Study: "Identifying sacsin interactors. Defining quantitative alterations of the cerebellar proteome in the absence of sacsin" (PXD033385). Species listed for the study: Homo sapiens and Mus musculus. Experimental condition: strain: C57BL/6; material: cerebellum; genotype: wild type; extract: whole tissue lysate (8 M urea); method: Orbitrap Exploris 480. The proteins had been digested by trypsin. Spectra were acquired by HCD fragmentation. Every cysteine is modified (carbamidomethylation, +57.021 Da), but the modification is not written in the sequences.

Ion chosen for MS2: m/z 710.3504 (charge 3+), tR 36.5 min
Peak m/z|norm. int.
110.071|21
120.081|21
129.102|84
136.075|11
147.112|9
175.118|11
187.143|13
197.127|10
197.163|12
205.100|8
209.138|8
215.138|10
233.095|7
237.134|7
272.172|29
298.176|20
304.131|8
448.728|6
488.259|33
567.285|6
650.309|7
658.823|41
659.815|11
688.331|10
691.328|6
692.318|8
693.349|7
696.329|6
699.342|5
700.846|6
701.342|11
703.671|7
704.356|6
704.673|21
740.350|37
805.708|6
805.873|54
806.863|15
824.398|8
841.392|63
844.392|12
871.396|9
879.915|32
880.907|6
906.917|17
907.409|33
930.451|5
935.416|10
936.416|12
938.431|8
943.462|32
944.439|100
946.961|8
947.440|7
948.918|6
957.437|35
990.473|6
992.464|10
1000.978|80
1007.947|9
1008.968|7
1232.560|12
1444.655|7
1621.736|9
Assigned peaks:
944.439 y15²⁺
1000.978 y16²⁺
879.915 y14²⁺
704.673 precursor-NH3³⁺
120.081 immonium F
844.392 y13²⁺
1232.560 y9
175.118 y1
136.075 immonium Y
992.464 y16-NH3²⁺
935.416 y15-H2O²⁺
871.396 y14-NH3²⁺
938.431 y7
824.398 y6
1444.655 y11
696.329 y5
704.356 precursor-H2O³⁺
567.285 y4
Sequence: KLEASRPDFFNQEYQTR (confident, 99%)
Modifications: none
Formula: C94H141N27O30
Theoretical neutral mass: 2128.0338 Da
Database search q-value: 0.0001
Source protein: Cytosolic iron-sulfur assembly component 3 (Ciao3, Q7TMW6)
Precursor neutral mass: 2128.029 Da
Residues whose order the peaks leave open: S5-R6, P7-D8, Y14-T16